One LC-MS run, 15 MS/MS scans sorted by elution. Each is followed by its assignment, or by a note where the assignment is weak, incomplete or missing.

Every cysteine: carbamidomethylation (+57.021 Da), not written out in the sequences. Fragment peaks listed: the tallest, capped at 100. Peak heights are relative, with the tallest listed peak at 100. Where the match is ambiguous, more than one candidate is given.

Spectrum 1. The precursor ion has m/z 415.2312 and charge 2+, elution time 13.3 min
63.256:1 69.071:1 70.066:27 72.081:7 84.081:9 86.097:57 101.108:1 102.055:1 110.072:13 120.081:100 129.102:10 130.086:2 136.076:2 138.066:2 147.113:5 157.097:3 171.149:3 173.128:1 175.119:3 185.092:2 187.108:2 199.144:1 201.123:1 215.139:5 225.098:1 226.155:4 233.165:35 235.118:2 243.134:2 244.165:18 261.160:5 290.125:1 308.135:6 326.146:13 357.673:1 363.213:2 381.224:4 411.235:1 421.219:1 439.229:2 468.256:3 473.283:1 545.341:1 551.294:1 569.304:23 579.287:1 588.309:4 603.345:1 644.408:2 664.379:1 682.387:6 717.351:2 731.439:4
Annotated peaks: P immonium (70.066); K-NH3 immonium (84.081); L/I immonium (86.097); K immonium (101.108); H immonium (110.072); F immonium (120.081); y1-H2O (129.102); y1-NH3 (130.086); y1 (147.113); int. IT (215.139); int. SH (225.098); y2-H2O (226.155); a2 (233.165); int. HP (235.118); y2 (244.165); b2 (261.160); int. TSH-H2O (308.135); int. TSH (326.146); y3-H2O (363.213); y3 (381.224); int. ITSH (439.229); y4 (468.256); y5-H2O (551.294); y5 (569.304); y6-H2O (664.379); y6 (682.387)
Best hit: FITSHPK
Confidence in the match: 0.98
Modified residues: none; Elemental formula: C39H60N10O10; Monoisotopic mass: 828.4494 Da; Explained intensity: 87%; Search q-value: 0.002; Precursor neutral mass: 828.448 Da; Order not fixed by the main ion series: none

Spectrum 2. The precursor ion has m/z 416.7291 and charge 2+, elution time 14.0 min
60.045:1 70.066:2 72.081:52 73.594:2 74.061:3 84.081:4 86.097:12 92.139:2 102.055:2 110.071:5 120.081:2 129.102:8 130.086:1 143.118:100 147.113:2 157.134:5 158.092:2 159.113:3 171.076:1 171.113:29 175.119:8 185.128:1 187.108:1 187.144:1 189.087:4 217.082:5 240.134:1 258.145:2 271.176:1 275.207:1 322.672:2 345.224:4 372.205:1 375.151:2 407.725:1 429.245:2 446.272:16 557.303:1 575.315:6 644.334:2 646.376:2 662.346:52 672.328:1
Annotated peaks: S immonium (60.045); V immonium (72.081); T immonium (74.061); L/I immonium (86.097); E immonium (102.055); a2 (143.118); y1-NH3 (158.092); int. VS-CO (159.113); b2 (171.113); y1 (175.119); int. VS (187.108); int. SE-CO (189.087); int. SE (217.082); b3-H2O (240.134); b3 (258.145); y2-NH3 (271.176); y6-H2O^2 (322.672); y3 (345.224); y7-H2O^2 (372.205); int. SETG (375.151); precursor-H2O^2 (407.725); y4-NH3 (429.245); y4 (446.272); y5-H2O (557.303); y5 (575.315); y6-H2O (644.334); y6 (662.346)
Best hit: AVSETGIR
Confidence in the match: 0.85
Runners-up: something else [0.15]
Modified residues: none; Elemental formula: C34H61N11O13; Monoisotopic mass: 831.4450 Da; Explained intensity: 88%; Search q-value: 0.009; Precursor neutral mass: 831.444 Da; Order not fixed by the main ion series: A1-V2, G6-I7

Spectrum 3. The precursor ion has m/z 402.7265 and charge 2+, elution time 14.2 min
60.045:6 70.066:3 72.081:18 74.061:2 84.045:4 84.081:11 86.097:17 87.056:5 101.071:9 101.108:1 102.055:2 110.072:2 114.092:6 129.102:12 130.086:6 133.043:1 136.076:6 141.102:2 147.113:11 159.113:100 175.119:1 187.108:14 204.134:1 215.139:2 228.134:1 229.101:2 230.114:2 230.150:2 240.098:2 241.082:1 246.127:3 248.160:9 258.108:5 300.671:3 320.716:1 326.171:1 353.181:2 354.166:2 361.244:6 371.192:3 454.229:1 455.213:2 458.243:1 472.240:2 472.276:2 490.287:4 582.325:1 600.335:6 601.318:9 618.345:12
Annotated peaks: a1 (60.045); T immonium (74.061); E-H2O immonium (84.045); K-NH3 immonium (84.081); L/I immonium (86.097); N immonium (87.056); K immonium (101.108); E immonium (102.055); y1-H2O (129.102); y1-NH3 (130.086); y1 (147.113); y3 (361.244); y4-H2O (472.276); y4 (490.287)
Best hit: SINETIK
Confidence in the match: 0.65
Runners-up: something else [0.35]
Precursor neutral mass: 803.438 Da

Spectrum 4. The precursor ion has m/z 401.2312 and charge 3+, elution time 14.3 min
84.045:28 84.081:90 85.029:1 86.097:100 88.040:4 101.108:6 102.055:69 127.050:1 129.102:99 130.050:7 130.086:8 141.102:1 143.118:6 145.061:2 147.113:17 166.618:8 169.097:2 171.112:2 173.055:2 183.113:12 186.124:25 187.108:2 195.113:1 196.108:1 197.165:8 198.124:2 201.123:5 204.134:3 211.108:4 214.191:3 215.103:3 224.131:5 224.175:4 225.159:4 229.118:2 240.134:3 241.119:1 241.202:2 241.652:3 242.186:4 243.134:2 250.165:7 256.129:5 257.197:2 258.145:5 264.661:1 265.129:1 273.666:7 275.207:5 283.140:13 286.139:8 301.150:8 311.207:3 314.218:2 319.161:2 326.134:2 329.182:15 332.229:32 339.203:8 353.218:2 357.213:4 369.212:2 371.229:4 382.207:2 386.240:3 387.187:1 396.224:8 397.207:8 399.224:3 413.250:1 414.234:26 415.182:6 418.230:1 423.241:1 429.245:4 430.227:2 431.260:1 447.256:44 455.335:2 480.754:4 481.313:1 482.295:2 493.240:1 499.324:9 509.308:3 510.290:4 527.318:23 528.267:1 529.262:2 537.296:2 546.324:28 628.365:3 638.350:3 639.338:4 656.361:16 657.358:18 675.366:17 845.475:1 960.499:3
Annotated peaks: no assignments
Best hit: no confident match
Precursor neutral mass: 1200.672 Da
Some peaks fit a peptide that may have been co-isolated: KLNGIEVDGKK [z=3] - y1 (147.113); b2 (242.186); y2 (275.207); y3 (332.229); b4 (413.250); y4 (447.256); y5 (546.324); y6 (675.366); y8 (845.475)

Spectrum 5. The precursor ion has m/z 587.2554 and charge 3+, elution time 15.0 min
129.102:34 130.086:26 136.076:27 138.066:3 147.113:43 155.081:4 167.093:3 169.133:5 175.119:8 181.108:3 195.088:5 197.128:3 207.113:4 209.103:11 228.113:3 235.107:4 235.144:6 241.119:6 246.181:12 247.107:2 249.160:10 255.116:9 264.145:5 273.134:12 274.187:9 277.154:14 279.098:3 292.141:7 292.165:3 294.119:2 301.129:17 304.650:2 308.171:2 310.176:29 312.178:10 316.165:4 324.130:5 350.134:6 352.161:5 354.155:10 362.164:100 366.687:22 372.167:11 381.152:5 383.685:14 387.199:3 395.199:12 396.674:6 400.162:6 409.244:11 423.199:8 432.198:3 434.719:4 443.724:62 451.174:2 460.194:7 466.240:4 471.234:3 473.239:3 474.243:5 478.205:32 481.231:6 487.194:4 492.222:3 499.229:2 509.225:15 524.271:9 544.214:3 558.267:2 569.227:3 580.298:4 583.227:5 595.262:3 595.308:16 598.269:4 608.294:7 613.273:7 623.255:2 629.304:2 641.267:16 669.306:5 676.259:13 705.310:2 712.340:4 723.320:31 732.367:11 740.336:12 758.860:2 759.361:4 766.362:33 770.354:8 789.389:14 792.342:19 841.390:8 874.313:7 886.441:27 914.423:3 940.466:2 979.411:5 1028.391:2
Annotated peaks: no assignments
Best hit: none found
Precursor neutral mass: 1758.744 Da
Some peaks fit a peptide that may have been co-isolated: FSVATAGNDHR [z=2] - y1 (175.119); b2 (235.107); y2 (312.178); y5 (598.269); y6 (669.306); y7 (770.354); y8 (841.390); y9 (940.466)

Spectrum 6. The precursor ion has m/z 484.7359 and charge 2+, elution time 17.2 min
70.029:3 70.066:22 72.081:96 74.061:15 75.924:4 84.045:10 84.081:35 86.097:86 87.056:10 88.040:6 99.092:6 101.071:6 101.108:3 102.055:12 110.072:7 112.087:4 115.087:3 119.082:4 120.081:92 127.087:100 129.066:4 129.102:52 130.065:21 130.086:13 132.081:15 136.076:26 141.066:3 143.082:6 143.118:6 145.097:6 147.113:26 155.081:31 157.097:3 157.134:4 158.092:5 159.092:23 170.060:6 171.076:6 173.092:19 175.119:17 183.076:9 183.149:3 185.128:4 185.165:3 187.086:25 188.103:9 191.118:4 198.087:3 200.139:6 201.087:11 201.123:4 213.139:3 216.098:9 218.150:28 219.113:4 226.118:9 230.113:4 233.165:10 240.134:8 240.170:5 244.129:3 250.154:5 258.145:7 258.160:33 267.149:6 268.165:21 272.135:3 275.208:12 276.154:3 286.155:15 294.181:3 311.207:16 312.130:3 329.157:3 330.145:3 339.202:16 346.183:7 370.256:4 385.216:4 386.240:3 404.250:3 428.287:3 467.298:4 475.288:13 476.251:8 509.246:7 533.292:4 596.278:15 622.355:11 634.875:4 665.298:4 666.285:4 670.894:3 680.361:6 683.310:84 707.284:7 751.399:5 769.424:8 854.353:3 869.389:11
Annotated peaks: V immonium (72.081); N immonium (87.056); R-NH3 immonium (112.087); Y immonium (136.076); y1-NH3 (158.092); W immonium (159.092); y1 (175.119); a2 (258.160); y2-NH3 (272.135); b2 (286.155); y3-NH3 (329.157); y3 (346.183); y4 (509.246); y5 (596.278); y6-H2O (665.298); y6-NH3 (666.285); y6 (683.310); y7 (869.389)
Best hit: VWSSYGNR
Confidence in the match: 0.95
Modified residues: none; Elemental formula: C43H61N13O13; Monoisotopic mass: 967.4512 Da; Explained intensity: 27%; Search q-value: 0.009; Precursor neutral mass: 967.457 Da; Order not fixed by the main ion series: G6-N7

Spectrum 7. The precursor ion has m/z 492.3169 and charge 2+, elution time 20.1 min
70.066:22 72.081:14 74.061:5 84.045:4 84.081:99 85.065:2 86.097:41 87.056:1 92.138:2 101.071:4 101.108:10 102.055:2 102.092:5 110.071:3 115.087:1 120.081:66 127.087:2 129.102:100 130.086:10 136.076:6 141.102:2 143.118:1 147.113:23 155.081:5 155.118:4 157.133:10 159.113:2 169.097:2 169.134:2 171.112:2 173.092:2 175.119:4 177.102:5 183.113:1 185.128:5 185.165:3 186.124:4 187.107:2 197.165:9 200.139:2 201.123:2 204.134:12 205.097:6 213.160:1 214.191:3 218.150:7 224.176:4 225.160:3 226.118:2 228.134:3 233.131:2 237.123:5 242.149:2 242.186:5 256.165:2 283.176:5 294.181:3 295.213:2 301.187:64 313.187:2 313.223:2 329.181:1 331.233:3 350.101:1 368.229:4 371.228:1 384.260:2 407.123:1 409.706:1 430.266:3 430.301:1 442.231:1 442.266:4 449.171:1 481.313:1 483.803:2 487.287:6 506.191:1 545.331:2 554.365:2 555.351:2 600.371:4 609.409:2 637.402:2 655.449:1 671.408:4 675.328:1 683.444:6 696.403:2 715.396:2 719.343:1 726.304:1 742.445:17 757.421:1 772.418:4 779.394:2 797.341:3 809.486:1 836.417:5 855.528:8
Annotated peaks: P immonium (70.066); V immonium (72.081); E-H2O immonium (84.045); K-NH3 immonium (84.081); L/I immonium (86.097); a1 (101.108); E immonium (102.055); y1-H2O (129.102); y1-NH3 (130.086); y1 (147.113); b2-NH3 (183.113); b2 (200.139); int. ALA (256.165); b3-H2O (295.213); b3 (313.223); b4 (384.260); b5 (481.313); precursor-NH3^2 (483.803); y5 (600.371); b6 (609.409); y6 (671.408); y8 (855.528)
Best hit: KALAPKVEK
Confidence in the match: 0.35
Runners-up: KAALPKVEK [0.10]; something else [0.55]
Two adjacent residues could be the other way round.
Precursor neutral mass: 982.619 Da

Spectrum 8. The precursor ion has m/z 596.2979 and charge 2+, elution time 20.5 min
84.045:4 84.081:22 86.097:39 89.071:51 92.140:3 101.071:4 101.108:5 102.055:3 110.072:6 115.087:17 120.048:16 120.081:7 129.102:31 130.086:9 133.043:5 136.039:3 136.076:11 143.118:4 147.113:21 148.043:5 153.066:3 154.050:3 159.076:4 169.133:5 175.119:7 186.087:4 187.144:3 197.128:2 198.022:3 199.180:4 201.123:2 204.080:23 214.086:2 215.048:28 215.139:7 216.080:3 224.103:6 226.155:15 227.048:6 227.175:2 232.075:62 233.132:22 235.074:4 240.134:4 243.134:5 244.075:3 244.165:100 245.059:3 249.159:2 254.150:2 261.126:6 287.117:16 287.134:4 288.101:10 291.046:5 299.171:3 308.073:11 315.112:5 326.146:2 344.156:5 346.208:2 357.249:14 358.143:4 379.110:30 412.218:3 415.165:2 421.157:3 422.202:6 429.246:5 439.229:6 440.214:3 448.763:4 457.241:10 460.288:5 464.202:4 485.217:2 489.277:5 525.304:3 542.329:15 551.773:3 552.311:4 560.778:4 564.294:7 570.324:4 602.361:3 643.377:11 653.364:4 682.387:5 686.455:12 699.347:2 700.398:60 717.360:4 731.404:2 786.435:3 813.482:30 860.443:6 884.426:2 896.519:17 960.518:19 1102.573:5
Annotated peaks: no assignments
Best hit: none found
Precursor neutral mass: 1190.581 Da

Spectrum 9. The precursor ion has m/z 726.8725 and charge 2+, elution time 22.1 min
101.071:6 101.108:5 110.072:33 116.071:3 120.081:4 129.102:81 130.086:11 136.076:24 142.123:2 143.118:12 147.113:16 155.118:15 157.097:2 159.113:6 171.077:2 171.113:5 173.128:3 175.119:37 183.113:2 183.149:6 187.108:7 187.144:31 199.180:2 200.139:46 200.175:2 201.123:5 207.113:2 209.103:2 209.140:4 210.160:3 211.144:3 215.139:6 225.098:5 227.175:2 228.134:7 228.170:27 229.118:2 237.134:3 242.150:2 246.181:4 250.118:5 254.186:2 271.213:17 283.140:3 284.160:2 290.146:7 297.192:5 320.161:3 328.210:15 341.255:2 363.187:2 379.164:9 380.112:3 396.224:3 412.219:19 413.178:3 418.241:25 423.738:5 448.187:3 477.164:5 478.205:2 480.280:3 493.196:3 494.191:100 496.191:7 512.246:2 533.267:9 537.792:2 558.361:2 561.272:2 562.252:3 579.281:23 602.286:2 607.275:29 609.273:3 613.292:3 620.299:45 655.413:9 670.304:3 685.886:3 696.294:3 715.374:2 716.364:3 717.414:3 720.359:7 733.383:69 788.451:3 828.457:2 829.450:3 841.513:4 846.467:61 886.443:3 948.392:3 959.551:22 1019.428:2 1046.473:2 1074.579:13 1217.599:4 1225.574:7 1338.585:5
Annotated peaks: no assignments
Best hit: no reliable match
Precursor neutral mass: 1451.730 Da

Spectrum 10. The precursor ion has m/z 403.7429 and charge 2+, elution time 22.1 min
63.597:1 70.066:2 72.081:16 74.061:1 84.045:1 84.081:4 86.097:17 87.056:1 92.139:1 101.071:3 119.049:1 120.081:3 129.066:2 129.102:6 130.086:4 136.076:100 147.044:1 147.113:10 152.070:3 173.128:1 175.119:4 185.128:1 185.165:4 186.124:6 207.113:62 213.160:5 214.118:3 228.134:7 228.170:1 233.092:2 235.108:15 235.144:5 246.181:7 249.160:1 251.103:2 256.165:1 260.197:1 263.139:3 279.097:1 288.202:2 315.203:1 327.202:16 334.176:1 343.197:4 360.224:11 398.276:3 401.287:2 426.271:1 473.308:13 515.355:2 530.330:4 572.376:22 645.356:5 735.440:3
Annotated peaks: V immonium (72.081); K-NH3 immonium (84.081); L/I immonium (86.097); N immonium (87.056); y1-H2O (129.102); y1-NH3 (130.086); Y immonium (136.076); y1 (147.113); int. VL-CO (185.165); int. NV-CO (186.124); a2 (207.113); int. VL (213.160); int. NV (214.118); int. LN (228.134); y2-H2O (228.170); b2 (235.108); int. YV-CO (235.144); y2 (246.181); int. YV (263.139); int. VLN (327.202); b3 (334.176); y3-NH3 (343.197); y3 (360.224); int. VLNV (426.271); y4 (473.308); y5 (572.376); y6 (735.440)
Best hit: AYVLNVK
Confidence in the match: 0.95
Modified residues: none; Elemental formula: C38H63N9O10; Monoisotopic mass: 805.4698 Da; Explained intensity: 87%; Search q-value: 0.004; Precursor neutral mass: 805.471 Da; Order not fixed by the main ion series: none

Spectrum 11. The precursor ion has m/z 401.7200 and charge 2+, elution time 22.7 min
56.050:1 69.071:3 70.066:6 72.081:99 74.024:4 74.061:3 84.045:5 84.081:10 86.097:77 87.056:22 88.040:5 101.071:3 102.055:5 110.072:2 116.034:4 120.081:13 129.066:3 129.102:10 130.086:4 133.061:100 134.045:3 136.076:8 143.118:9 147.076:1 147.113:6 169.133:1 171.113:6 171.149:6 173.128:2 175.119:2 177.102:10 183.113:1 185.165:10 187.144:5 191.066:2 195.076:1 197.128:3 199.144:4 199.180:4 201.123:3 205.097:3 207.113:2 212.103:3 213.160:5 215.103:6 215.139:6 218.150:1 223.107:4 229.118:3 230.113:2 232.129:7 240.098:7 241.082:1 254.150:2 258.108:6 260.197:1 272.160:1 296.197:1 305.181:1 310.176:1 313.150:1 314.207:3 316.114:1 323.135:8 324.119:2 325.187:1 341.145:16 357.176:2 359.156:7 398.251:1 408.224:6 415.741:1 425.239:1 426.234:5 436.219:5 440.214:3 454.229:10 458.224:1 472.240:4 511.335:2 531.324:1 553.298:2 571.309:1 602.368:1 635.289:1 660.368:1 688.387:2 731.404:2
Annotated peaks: V immonium (72.081); T immonium (74.061); E-H2O immonium (84.045); L/I immonium (86.097); N immonium (87.056); Q immonium (101.071); a1 (102.055); y1-NH3 (116.034); y1 (133.061); int. VV-CO (171.149); int. IV-CO (185.165); int. TI-CO (187.144); int. TI-H2O (197.128); int. VV (199.144); int. IV (213.160); y2-NH3 (215.103); int. TI (215.139); a2 (230.113); y2 (232.129); b2-H2O (240.098); b2-NH3 (241.082); b2 (258.108); int. TIV-H2O (296.197); int. TIV (314.207); b3-H2O (341.145); b3 (359.156); b4-H2O (454.229); b4 (472.240); b5-H2O (553.298); b5 (571.309)
Best hit: EQTIVVN
Confidence in the match: 0.50
Runners-up: something else [0.50]
Precursor neutral mass: 801.425 Da

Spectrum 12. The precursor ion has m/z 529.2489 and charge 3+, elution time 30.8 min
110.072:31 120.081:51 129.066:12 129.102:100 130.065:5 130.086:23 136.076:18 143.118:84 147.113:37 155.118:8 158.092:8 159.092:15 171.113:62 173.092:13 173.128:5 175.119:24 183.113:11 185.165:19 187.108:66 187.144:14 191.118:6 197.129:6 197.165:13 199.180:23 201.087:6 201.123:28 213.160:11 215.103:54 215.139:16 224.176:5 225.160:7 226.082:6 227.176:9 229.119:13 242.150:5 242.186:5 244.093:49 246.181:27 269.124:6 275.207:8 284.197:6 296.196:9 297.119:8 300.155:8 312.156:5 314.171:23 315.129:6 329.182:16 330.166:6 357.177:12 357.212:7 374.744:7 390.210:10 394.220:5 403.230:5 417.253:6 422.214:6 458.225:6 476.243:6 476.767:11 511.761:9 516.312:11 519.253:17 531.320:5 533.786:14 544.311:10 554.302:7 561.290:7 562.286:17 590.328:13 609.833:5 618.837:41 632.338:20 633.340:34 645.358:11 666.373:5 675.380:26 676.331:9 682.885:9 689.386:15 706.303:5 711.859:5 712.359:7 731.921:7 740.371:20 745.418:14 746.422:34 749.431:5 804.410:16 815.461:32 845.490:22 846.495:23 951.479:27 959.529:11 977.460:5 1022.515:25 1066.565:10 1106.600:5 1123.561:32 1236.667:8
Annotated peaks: no assignments
Best hit: no confident match
Precursor neutral mass: 1584.725 Da

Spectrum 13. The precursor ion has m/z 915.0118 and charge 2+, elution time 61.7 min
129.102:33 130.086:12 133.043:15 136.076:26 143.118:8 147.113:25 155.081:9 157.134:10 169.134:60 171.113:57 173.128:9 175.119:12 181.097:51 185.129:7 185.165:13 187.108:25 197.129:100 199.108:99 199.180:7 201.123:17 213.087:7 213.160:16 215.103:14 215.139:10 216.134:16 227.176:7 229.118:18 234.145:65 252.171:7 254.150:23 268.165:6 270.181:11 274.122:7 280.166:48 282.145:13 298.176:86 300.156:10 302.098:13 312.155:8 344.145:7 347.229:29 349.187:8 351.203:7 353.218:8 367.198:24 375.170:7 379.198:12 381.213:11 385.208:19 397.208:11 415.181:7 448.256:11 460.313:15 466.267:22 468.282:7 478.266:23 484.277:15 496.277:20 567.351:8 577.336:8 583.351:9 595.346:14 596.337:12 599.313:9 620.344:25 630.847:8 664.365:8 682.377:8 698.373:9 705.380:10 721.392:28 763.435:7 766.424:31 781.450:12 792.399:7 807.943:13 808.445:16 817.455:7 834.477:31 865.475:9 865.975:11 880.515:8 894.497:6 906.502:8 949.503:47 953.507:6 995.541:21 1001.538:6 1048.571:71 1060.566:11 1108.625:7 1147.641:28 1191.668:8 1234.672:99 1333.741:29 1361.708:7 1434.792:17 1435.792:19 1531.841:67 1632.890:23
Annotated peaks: no assignments
Best hit: none found
Precursor neutral mass: 1828.009 Da

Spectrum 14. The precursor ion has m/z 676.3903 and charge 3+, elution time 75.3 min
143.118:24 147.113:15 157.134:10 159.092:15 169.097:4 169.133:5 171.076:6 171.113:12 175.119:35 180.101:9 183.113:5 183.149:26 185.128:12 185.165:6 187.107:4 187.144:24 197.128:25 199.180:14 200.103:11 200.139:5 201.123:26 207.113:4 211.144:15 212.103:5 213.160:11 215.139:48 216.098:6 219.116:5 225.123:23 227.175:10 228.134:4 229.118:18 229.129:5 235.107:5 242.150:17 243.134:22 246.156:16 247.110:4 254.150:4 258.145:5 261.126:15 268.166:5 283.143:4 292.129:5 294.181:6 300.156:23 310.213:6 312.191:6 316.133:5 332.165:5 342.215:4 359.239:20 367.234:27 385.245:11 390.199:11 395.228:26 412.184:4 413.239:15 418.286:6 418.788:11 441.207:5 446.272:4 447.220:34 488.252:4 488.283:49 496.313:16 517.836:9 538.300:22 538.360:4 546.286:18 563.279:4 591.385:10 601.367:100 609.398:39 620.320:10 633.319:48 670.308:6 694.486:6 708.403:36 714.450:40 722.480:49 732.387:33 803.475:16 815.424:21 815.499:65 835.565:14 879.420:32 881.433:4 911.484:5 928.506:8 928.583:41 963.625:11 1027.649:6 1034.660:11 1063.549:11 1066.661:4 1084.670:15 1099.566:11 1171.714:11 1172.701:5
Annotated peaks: y1 (175.119); a2 (215.139); b2-H2O (225.123); y2-NH3 (229.129); b2 (243.134); y2 (246.156); b3 (300.156); y3-NH3 (342.215); y3 (359.239); a4 (385.245); b4-H2O (395.228); b4 (413.239); y4 (488.283); y5 (601.367); y6 (714.450); y7 (815.499); y8 (928.583); y9 (1027.649); y10-H2O (1066.661); y10 (1084.670); b11 (1099.566); y11 (1171.714)
Best hit: ELGIIDNTSGVLTLLELAR
Confidence in the match: 0.90
Modified residues: none; Elemental formula: C89H155N23O30; Monoisotopic mass: 2026.1310 Da; Explained intensity: 38%; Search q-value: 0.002; Precursor neutral mass: 2026.149 Da; Order not fixed by the main ion series: E1-L2, I5-T8

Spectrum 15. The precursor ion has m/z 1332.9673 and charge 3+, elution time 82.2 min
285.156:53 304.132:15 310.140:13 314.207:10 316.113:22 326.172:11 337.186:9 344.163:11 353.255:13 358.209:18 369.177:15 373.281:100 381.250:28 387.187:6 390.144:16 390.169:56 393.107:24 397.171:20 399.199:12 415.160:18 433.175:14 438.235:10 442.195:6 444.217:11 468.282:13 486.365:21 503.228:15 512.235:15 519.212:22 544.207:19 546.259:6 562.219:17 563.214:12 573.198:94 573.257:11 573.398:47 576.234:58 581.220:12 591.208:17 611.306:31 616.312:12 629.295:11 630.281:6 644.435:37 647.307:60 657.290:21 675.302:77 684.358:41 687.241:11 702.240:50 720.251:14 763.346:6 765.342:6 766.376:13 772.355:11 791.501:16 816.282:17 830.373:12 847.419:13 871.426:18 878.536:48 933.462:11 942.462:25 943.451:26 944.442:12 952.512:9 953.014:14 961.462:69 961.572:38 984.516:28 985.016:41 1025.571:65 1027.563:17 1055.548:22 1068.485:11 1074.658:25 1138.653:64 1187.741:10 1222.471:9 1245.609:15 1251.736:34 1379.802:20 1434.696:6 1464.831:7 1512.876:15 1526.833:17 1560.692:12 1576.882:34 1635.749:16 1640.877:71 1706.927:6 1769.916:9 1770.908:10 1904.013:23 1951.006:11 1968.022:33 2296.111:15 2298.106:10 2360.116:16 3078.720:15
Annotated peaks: no assignments
Best hit: no peptide assigned
Precursor neutral mass: 3995.880 Da

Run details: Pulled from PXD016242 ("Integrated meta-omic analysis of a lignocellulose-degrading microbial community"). Sample details: organism: SEM1b microbial consortium (Ruminiclostridium thermocellum, Coprothermobacter proteolyticus, Methanothermobacter thermautotrophicus and others); material: cells from culture; medium: spruce cellulose medium; time: 23 h. The protein sample was treated with trypsin for digestion. Spectra were acquired by HCD fragmentation; the instrument was Q Exactive.